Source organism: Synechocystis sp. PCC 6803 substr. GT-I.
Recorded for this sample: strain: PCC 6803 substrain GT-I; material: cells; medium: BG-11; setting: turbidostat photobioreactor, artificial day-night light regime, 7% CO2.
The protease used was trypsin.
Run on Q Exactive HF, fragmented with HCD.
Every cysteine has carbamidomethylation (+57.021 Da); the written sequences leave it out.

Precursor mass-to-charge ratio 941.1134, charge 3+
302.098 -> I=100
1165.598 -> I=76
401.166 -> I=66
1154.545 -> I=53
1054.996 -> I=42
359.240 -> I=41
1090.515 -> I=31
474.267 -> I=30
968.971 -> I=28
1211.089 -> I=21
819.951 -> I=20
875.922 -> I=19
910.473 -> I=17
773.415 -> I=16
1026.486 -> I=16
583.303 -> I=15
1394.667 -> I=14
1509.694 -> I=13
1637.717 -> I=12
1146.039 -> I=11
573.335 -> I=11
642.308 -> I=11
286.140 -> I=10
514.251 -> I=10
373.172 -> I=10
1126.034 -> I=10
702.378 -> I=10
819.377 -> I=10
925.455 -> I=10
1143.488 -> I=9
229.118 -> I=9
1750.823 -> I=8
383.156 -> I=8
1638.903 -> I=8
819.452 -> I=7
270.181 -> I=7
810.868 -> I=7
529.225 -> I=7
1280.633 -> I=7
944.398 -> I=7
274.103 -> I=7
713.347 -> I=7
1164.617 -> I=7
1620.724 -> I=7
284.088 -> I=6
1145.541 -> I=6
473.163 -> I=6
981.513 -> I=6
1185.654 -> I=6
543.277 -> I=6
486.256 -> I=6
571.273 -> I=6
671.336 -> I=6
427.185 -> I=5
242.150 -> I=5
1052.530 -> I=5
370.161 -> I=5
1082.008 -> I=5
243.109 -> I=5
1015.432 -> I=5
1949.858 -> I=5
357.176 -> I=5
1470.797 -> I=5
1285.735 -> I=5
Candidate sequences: {"DGEVIGAAGN[+0.9840]SVIQDNDPSAHAEVN[+0.9840]AIR": "secure, 99%"}
Mods: deamidation on N10 and deamidation on N25
Elemental formula: C116H185N35O47
Precursor mass error: +0.8 ppm
Cleavages seen: 22 of 27
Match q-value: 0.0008
From protein: Sll0051 protein (sll0051, Q55162)
Location: 37-64
Precursor neutral mass: 2820.318 Da
Order not shown by the fragments: D1-E3, P18-S19, A26-R28
Fragment ions: 359.24 y3 | 474.27 y4 | 573.34 y5 | 702.38 y6 | 773.42 y7 | 910.47 y8 | 981.51 y9 | 1165.60 y11 | 583.30 y11 2+ | 1280.63 y12 | 1394.67 y13 | 1509.69 y14 | 819.38 y15 2+ | 1750.82 y16 | 875.92 y16 2+ | 925.46 y17 2+ | 968.97 y18 2+ | 1026.49 y19 2+ | 1055.00 y20 2+ | 1090.52 y21 2+ | 1126.03 y22 2+ | 1154.55 y23 2+ | 1211.09 y24 2+ | 302.10 b3 | 401.17 b4 | 514.25 b5 | 571.27 b6 | 642.31 b7 | 713.35 b8 | 1620.72 y15-NH3 | 810.87 y15-NH3 2+ | 1082.01 y21-NH3 2+ | 1145.54 y23-H2O 2+ | 1146.04 y23-NH3 2+ | 284.09 b3-H2O | 383.16 b4-H2O | 274.10 a3 | 373.17 a4 | 486.26 a5 | 543.28 a6 | 229.12 internal EV | 242.15 internal IQ | 270.18 internal VIG | 286.14 internal GEV | 357.18 internal IQD | 473.16 internal QDND